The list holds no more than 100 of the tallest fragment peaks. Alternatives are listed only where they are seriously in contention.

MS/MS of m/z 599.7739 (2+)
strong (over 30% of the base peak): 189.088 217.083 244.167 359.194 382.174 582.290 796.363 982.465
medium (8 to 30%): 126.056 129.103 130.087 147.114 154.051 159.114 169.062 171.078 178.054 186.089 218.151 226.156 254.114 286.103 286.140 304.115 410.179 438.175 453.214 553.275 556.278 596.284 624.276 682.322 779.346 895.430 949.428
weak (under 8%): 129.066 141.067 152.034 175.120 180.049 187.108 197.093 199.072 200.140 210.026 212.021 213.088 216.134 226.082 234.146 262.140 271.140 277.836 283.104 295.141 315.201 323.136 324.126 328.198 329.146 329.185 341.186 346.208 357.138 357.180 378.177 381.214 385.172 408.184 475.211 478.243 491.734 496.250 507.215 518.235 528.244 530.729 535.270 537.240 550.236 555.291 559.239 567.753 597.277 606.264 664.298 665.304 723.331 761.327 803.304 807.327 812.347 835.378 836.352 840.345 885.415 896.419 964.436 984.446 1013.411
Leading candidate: SESVNEGHPDK [99%]
Formula: C48H75N15O21; Error: +5.9 ppm; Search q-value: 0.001; Measured neutral mass: 1197.533 Da; Specificity: one end was not made by the enzyme; Order not fixed by the main ion series: S1-E2
Peak identities: 129.10 -> y1-H2O, 130.09 -> y1-NH3, 147.11 -> y1, 189.09 -> a2, 199.07 -> b2-H2O, 217.08 -> b2, 262.14 -> y2, 286.10 -> b3-H2O, 304.12 -> b3, 341.19 -> y3-H2O, 359.19 -> y3, 385.17 -> b4-H2O, 438.18 -> internal-NEGH, 478.24 -> y4-H2O, 491.73 -> y9++, 496.25 -> y4, 535.27 -> y5-H2O, 553.28 -> y5, 682.32 -> y6, 796.36 -> y7, 840.35 -> b8, 895.43 -> y8, 982.47 -> y9

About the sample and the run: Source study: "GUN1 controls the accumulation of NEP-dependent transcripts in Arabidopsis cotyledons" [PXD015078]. The sample derives from Arabidopsis thaliana. Conditions of this sample: strain: Col-0; genotype: wild type; material: seedlings (cotyledons); treatment: lincomycin; time: 6 days after sowing; extract: soluble protein fraction. For digestion, trypsin was used. Note that the instrument was Q Exactive.